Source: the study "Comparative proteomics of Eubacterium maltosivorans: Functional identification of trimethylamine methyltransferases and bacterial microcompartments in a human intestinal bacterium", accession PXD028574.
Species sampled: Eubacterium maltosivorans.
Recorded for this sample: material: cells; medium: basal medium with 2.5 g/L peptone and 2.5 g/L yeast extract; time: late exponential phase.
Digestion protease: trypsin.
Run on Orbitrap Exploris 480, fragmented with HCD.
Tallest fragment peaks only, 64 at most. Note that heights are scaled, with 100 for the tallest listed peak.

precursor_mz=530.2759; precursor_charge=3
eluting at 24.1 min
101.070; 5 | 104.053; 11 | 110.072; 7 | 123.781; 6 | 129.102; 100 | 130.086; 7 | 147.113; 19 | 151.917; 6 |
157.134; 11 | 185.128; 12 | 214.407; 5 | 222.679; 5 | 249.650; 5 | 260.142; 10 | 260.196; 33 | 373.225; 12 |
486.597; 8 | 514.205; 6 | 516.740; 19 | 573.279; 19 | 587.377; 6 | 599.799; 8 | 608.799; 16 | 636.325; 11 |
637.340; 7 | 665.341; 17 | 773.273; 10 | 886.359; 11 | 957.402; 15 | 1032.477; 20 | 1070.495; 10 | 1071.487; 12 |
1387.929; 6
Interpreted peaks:
147.113 y1
260.196 y2
636.325 y6
1032.477 y10
516.740 y10^2
573.279 y11^2
608.799 y12^2
665.341 y13^2
486.597 y14^3
260.142 b2
373.225 b3
129.102 y1-H2O
130.086 y1-NH3
599.799 y12-H2O^2
157.134 int(LA-CO)
185.128 int(LA)
104.053 imm M
110.072 imm H
Candidate: MKLAIGSDHGGFDLK
Probability: 99%
Also possible: none in contention
Molecular formula: C70H113N19O21S
Monoisotopic mass: 1587.8079 Da
Share of listed intensity explained: 74%
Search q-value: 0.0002
Neutral mass: 1587.806 Da
Residues the ladder does not order: G6-H9, G10-D13